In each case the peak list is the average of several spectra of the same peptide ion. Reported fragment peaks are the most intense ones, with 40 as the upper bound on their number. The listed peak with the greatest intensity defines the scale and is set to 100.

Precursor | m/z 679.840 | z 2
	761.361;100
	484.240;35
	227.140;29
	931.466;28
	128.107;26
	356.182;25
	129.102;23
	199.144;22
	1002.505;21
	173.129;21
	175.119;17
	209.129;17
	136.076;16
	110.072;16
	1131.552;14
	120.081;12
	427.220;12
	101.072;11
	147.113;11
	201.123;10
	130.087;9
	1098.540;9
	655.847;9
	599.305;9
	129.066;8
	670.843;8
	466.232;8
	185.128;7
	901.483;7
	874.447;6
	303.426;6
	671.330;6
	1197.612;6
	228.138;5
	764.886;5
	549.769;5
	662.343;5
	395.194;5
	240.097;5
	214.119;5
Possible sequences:
  [+43.0058]-LAEAGIPTQMER (prob. 99%)
Modified residues: carbamylation on the N-terminus
Explained intensity: 41%
Bonds covered: 6 of 11
Protein: Phosphoribosylaminoimidazole-succinocarboxamide synthase (purC, P0A7D7)
Protein's organism: Escherichia coli
Order not shown by the fragments: L1-A2, P7-E11
Ion assignments:
* 101.072 = immonium Q
* 129.102 = a(1)
* 175.119 = y(1)
* 228.138 = b(2)
* 466.232 = y(8)++
* 670.843 = precursor-H2O++
* 671.330 = precursor-NH3++
* 761.361 = y(6)
* 874.447 = y(7)
* 931.466 = y(8)
* 1002.505 = y(9)
* 1131.552 = y(10)

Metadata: Species: Escherichia coli. Fragmentation mode: HCD.